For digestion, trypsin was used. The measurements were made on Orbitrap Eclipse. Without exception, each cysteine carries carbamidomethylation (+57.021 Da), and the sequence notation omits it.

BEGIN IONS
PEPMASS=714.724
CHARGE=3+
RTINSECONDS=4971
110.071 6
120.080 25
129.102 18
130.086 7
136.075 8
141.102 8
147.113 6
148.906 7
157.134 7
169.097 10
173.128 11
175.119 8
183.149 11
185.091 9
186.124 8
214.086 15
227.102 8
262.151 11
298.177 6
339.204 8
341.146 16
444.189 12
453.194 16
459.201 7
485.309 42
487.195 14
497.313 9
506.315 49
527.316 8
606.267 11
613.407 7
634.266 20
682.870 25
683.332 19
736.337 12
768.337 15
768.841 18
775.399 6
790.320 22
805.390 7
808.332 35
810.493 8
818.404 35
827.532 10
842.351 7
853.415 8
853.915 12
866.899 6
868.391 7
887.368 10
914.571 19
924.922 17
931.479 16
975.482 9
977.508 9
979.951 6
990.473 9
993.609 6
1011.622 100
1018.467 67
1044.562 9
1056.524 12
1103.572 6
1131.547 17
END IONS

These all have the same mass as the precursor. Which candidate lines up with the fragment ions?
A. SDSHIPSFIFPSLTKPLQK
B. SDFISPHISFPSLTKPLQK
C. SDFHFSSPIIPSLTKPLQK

C
Counting the matched b and y ions gives 9 for A, 8 for B and 13 for C.

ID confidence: 99%
Annotated peaks:
Imm-H: 110.071
Imm-F: 120.080
y1-H2O: 129.102
y1-NH3: 130.086
y1: 147.113
int(SP): 185.091
int(SPI): 298.177
int(PLQ): 339.204
b8-H2O++: 444.189
b8++: 453.194
a4: 459.201
y4: 485.309
b4: 487.195
y9-H2O++: 497.313
y9++: 506.315
int(PSLTK): 527.316
a5: 606.267
y5: 613.407
b5: 634.266
b7-H2O: 790.320
b7: 808.332
y7: 827.532
b8-H2O: 887.368
y8: 914.571
a9: 990.473
y9-H2O: 993.609
y9: 1011.622
b9: 1018.467
b10: 1131.547